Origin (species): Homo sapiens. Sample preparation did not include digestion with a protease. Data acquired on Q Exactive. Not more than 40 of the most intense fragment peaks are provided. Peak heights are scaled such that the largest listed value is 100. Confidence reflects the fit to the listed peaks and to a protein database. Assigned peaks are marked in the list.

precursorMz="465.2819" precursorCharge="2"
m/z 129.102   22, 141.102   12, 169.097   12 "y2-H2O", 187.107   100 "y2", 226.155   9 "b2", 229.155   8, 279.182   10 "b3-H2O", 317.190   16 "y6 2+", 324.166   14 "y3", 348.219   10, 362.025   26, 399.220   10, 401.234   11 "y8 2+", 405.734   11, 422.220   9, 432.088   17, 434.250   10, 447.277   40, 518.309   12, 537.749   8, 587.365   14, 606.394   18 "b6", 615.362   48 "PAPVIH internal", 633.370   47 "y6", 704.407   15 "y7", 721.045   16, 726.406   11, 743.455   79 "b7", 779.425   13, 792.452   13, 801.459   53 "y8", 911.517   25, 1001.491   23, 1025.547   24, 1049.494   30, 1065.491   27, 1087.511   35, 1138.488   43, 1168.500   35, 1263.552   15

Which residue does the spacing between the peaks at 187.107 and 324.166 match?
The two peaks differ by 137.059; this matches histidine (H), residue mass 137.059.

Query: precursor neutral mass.
It is 928.549 Da, since (m/z − 1.00728) × 2 gives that value.

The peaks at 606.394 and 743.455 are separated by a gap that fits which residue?
Subtraction gives 137.061, which matches the residue mass of histidine (H) (137.059).

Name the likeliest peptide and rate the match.
1) KPAPVIHPA (prob. 99%)

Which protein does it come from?
YY1-associated protein 1 (YY1AP1, Q9H869), residues 589 to 597.